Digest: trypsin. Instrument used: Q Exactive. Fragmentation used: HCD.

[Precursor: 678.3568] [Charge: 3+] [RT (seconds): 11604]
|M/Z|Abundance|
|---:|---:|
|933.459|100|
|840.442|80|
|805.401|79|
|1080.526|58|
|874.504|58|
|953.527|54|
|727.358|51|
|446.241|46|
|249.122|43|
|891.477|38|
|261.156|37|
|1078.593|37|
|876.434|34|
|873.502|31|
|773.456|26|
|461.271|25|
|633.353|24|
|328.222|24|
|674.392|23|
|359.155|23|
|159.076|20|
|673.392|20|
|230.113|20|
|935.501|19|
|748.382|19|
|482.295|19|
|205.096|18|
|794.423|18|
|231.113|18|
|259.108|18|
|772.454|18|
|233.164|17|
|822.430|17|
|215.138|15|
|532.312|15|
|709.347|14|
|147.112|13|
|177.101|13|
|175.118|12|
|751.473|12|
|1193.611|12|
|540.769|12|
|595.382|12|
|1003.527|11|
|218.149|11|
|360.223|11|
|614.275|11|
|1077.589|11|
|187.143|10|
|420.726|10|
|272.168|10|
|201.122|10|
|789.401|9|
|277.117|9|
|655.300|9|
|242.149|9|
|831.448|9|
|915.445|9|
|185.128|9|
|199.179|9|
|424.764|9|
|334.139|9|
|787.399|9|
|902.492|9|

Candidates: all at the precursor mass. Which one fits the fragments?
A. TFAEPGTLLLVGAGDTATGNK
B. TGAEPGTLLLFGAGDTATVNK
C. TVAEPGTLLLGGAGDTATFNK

TGAEPGTLLLFGAGDTATVNK, option B.

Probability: 99%
Peak identities:
| m/z | ion |
|---|---|
| 147.112 | y1+ |
| 261.156 | y2+ |
| 360.223 | y3+ |
| 461.271 | y4+ |
| 532.312 | y5+ |
| 633.353 | y6+ |
| 748.382 | y7+ |
| 805.401 | y8+ |
| 876.434 | y9+ |
| 933.459 | y10+ |
| 1080.526 | y11+ |
| 540.769 | y11++ |
| 1193.611 | y12+ |
| 159.076 | b2+ |
| 230.113 | b3+ |
| 359.155 | b4+ |
| 614.275 | b7+ |
| 727.358 | b8+ |
| 840.442 | b9+ |
| 953.527 | b10+ |
| 787.399 | y8-H2O+ |
| 915.445 | y10-H2O+ |
| 709.347 | b8-H2O+ |
| 822.430 | b9-H2O+ |
| 177.101 | int(FG-CO) |
| 187.143 | int(TL-CO) |
| 201.122 | int(TV) |
| 205.096 | int(FG) |
| 215.138 | int(TL) |
| 328.222 | int(TLL) |
| 482.295 | int(PGTLL) |
| 595.382 | int(PGTLLL) |
Probably mixed in: EFGFTVENLVAK/2 at m/z 677.36, with y2+ 218.149, b2+ 277.117, b3+ 334.139, y7+ 772.454, y8+ 873.502, y10+ 1077.589